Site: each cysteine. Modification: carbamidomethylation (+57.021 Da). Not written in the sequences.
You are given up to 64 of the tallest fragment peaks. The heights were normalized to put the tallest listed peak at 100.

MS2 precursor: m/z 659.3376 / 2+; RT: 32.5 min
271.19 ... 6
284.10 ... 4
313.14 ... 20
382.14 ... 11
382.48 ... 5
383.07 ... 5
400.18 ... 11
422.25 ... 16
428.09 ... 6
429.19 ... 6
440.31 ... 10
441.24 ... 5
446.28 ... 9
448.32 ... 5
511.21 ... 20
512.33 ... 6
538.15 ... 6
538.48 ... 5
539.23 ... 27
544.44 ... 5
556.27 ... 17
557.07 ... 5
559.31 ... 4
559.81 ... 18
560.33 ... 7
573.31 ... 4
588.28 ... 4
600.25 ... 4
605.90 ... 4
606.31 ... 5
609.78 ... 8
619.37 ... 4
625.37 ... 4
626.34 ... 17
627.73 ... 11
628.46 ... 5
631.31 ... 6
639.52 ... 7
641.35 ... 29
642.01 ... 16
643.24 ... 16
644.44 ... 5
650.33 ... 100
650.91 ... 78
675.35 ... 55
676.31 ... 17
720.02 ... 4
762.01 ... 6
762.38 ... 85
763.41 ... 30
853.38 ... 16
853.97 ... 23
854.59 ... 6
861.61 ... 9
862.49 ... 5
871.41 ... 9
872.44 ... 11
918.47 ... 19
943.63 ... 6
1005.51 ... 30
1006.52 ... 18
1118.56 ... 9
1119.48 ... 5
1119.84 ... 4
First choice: QALSGVSPSSTQR (secure)
Monoisotopic mass: 1316.6684 Da
Precursor mass error: -5.9 ppm
Backbone bonds with an ion: 5 of 12
Protein match: Flagellar associated protein (AB1Y20_016575, A0AB34IB28)
Protein positions: 291-303
Precursor neutral mass: 1316.661 Da
Residues the ladder does not order: Q1-A2, G5-V6, P8-R13
Peak assignments:
mz,ion
313.14,b3
382.14,b4-H2O or y7++
400.18,b4
422.25,y8-H2O++
440.31,b5-NH3
539.23,b6-NH3
556.27,b6
559.81,y11++
625.37,b7-H2O
626.34,b7-NH3
643.24,b7
644.44,b7 M+1
650.33,parent-H2O++
675.35,y6
676.31,y6 M+1
762.38,y7
763.41,y7 M+1
918.47,y9
1005.51,y10
1006.52,y10 M+1
1118.56,y11
1119.48,y11 M+1

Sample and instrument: This one is from Prymnesium parvum. Sample details: strain: 12B1; material: lyophilized cell pellet; extract: tryptic peptides (urea/SDS lysate). Protease for the digest: trypsin. Instrument used: Orbitrap Fusion. Fragmentation used: CID. Fragment tolerance: 0.5 m/z.